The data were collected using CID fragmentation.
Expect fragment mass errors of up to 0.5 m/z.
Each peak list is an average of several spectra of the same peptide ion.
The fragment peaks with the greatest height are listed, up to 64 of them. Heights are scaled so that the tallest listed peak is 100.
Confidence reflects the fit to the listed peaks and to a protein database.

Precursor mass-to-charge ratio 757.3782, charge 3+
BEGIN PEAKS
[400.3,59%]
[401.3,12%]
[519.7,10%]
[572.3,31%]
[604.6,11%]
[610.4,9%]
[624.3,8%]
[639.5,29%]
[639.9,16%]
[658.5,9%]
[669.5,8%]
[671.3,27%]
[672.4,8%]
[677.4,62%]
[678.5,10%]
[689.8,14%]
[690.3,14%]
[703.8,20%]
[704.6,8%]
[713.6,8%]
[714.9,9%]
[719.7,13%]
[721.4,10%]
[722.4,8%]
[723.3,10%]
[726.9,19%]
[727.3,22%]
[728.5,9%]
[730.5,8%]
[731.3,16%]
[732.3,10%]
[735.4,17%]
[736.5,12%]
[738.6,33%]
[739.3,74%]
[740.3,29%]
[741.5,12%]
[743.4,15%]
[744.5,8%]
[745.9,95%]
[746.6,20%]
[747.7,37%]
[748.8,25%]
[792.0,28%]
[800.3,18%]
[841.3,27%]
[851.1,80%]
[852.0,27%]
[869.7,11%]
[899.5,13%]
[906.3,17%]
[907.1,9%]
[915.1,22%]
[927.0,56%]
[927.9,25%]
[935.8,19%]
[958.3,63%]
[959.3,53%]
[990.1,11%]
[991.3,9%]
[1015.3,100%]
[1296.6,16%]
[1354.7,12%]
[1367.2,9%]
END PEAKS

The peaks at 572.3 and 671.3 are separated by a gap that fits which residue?
Spacing 99.0 -> valine (V), residue mass 99.1.

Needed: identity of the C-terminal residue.
It is arginine (R).

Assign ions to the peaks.
400.3: y3, 401.3: y3 13C, 572.3: y5, 610.4: b6-NH3 or y15 3+, 639.5: y16 3+, 671.3: y6, 672.4: y6 13C, 677.4: y17 3+ or b11-H2O 2+, 689.8: y11 2+, 714.9: y18 3+, 726.9: b12-H2O 2+, 739.3: b7-NH3, 740.3: b7-NH3 13C, 800.3: y7 or b13 2+, 851.1: y14 2+, 899.5: y8, 915.1: y15 2+, 927.0: b16-H2O 2+, 935.8: b16 2+, 958.3: y16 2+, 1015.3: y17 2+

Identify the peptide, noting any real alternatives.
  QLLSQGEHYWEVEVGDKPR | 0.99

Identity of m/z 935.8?
m/z: 935.8 | Ion: b16 2+ | Description: the first 16 residues (QLLSQGEHYWEVEVGD), charge 2+

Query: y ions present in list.
y3, y5, y6, y8, y11, y14, y15, y16, y17 and y18.